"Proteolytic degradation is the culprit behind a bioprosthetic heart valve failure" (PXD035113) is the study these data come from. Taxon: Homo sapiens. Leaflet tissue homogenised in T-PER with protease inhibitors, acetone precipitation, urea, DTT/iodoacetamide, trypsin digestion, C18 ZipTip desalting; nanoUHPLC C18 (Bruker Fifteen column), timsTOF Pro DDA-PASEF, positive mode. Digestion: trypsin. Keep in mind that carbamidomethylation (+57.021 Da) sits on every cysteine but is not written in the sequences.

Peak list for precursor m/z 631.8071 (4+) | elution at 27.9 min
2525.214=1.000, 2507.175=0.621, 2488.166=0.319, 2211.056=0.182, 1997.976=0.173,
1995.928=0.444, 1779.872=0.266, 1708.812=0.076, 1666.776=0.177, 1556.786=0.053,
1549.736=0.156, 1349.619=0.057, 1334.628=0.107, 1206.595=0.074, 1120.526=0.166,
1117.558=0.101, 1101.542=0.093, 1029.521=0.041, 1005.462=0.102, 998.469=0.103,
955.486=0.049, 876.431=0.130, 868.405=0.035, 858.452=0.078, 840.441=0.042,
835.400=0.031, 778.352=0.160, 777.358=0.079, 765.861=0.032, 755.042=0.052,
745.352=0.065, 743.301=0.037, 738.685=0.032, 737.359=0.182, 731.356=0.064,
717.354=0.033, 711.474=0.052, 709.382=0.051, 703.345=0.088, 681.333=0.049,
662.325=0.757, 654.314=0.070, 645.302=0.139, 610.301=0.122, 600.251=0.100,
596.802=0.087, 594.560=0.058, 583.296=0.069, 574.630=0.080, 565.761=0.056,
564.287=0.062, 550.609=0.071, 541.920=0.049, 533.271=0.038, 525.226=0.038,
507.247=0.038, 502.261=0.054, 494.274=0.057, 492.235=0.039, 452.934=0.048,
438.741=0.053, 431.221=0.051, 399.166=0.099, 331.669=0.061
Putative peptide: GAFAS[Dehydrated]LSELHCDKLHVDPENFR, 0.35
Observed mass: 2523.199 Da
Annotated peaks: 331.669 is y5++; 494.274 is int. DKLH; 507.247 is y8++; 583.296 is b16+++; 645.302 is y5-NH3; 662.325 is y5; 745.352 is b8; 777.358 is y6; 840.441 is b9-H2O; 858.452 is b9; 876.431 is y7; 998.469 is y16++; 1666.776 is y13; 1779.872 is y14; 1995.928 is y16